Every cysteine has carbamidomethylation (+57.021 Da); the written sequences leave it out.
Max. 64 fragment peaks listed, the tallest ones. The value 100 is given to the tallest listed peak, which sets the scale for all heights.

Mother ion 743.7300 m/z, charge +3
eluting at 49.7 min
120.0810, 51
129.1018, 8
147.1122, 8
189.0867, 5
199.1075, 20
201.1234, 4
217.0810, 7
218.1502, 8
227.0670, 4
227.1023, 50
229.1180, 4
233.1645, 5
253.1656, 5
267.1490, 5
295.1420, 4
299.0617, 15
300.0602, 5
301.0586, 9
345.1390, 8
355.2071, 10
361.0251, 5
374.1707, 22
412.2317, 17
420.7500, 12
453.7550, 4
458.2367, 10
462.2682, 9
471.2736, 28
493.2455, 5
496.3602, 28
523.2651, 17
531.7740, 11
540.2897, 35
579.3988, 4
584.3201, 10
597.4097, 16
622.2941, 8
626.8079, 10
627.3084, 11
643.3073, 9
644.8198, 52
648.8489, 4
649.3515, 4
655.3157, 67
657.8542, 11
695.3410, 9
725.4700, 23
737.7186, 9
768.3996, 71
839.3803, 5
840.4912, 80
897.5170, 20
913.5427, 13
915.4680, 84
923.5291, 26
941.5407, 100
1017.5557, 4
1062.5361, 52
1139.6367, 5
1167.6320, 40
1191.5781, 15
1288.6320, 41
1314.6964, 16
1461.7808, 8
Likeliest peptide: (+42.01)-VKILTQDTPEFFIDQGHAK [probable]
Bonds covered: 13 of 18; Observed mass: 2228.168 Da; Order not fixed by the main ion series: V1-Q6
Annotated peaks: imm(F) 120.0810 | y1-H2O 129.1018 | y1 147.1122 | int(DT-CO) 189.0867 | int(TP) 199.1075 | y2-NH3 201.1234 | int(DT) 217.0810 | y2 218.1502 | int(PE) 227.1023 | int(ID) 229.1180 | int(FF-CO) 267.1490 | int(FF) 295.1420 | int(TQD) 345.1390 | y3 355.2071 | int(PEF) 374.1707 | y4 412.2317 | b7(2+) 420.7500 | y8(2+) 458.2367 | b8-H2O(2+) 462.2682 | b8(2+) 471.2736 | y5-NH3 523.2651 | y9(2+) 531.7740 | y5 540.2897 | b10(2+) 584.3201 | y11(2+) 644.8198 | b11-H2O(2+) 648.8489 | b11-H2O(2+) isotope 649.3515 | y6 655.3157 | b11(2+) 657.8542 | y12(2+) 695.3410 | b6 725.4700 | precursor-H2O(3+) 737.7186 | y7 768.3996 | b7 840.4912 | a8 913.5427 | y8 915.4680 | b8-H2O 923.5291 | b8 941.5407 | y9 1062.5361 | a10 1139.6367 | b10 1167.6320 | y10 1191.5781 | y11 1288.6320 | b11 1314.6964 | b12 1461.7808

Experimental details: The sample comes from Homo sapiens. Frag. method: HCD.